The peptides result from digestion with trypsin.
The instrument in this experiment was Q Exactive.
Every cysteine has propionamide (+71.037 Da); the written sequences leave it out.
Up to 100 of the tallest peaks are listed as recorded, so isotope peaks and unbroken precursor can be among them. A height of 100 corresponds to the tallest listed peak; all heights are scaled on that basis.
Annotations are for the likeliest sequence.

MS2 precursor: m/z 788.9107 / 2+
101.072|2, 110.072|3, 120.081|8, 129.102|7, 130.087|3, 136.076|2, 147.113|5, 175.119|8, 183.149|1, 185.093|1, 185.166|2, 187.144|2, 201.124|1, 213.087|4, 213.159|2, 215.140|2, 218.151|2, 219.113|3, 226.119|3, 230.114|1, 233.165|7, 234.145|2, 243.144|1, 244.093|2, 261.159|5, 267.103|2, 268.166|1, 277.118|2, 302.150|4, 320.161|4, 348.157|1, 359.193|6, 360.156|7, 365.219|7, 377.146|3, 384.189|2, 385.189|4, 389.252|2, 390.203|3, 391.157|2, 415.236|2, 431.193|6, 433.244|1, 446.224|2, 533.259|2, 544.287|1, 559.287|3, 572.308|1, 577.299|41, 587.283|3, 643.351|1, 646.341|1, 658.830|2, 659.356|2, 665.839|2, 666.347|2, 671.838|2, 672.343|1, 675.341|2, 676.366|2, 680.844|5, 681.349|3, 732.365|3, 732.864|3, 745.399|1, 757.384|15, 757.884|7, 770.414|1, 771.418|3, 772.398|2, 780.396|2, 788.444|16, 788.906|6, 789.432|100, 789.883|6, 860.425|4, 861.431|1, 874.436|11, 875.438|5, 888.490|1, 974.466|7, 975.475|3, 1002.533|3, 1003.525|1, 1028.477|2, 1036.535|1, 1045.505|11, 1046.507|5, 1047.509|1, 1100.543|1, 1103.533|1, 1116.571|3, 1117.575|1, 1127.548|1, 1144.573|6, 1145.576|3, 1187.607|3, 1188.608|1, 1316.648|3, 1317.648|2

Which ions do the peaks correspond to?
{"147.113": "y1 +K", "359.193": "y3 +PD", "446.224": "y4 +S", "533.259": "y5 +S", "646.341": "y6 +L", "874.436": "y8 +PM", "1002.533": "y9 +K", "1116.571": "y10 +N", "1187.607": "y11 +A", "1316.648": "y12 +E", "658.830": "y12^2", "732.365": "y13^2 +F", "261.159": "b2 +IF", "390.203": "b3 +E", "129.102": "y1-H2O", "130.087": "y1-NH3", "233.165": "a2", "780.396": "precursor-NH3^2", "788.906": "precursor^2", "348.157": "FEA internal", "120.081": "Imm-F", "732.864": "y13^2+i", "875.438": "y8+i", "1117.575": "y10+i", "1188.608": "y11+i", "1317.648": "y12+i"}

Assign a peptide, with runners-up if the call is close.
IFEANKPMLSSPDK (0.99)

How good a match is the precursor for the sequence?
A theoretical m/z of 788.9056 puts the error at +6.4 ppm.

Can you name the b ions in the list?
b2 and b3.